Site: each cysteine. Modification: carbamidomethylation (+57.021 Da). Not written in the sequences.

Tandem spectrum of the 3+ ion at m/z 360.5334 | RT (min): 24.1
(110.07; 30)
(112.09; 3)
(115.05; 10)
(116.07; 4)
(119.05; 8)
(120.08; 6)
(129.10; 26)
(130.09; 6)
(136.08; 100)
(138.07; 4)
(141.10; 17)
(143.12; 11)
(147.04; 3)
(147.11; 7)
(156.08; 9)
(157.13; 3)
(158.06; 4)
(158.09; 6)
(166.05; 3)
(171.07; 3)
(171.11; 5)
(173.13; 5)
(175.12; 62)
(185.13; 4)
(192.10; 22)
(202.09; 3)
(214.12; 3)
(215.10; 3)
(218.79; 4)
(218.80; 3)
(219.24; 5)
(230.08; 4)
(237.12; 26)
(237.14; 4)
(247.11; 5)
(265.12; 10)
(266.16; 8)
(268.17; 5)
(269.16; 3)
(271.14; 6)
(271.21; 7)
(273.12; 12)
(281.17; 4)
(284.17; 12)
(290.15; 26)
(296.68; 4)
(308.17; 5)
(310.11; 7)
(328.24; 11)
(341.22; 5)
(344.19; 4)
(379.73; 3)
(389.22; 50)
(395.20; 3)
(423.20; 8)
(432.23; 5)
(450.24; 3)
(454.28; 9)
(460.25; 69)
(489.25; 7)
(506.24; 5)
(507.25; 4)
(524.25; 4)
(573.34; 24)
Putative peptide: YTK[GG]IAVDR - 0.99
PTMs: a diglycine remnant of ubiquitin on K3; Chemical formula: C47H78N14O15; Monoisotopic mass: 1078.5771 Da; Error: +1.2 ppm; Backbone bonds with an ion: 6 of 7; Protein match: Semaphorin-3C (SEMA3C, Q99985); Protein positions: 429-436; Species: Homo sapiens; Precursor neutral mass: 1078.578 Da; Stretches of unproven order: Y1-T2
Ions assigned: 112.09 immonium R-NH3, 136.08 immonium Y, 143.12 int AV-CO, 157.13 int IA-CO, 158.09 y1-NH3, 171.11 int AV, 175.12 y1, 185.13 int IA, 215.10 int VD, 237.12 a2, 247.11 b2-H2O, 265.12 b2, 273.12 y2-NH3, 290.15 y2, 344.19 int TK[GG], 389.22 y3, 460.25 y4, 489.25 b3-H2O, 573.34 y5
Probable second peptide in the scan: HDGITVAVHK, 3+, precursor 359.53. Ions: 147.11 y1, 284.17 y2, 310.11 b3, 423.20 b4, 454.28 y4, 524.25 b5

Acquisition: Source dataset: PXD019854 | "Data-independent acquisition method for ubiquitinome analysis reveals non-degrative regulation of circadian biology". Taxon: Homo sapiens. The proteins were cleaved with trypsin. How were the spectra acquired? On Q Exactive, using HCD.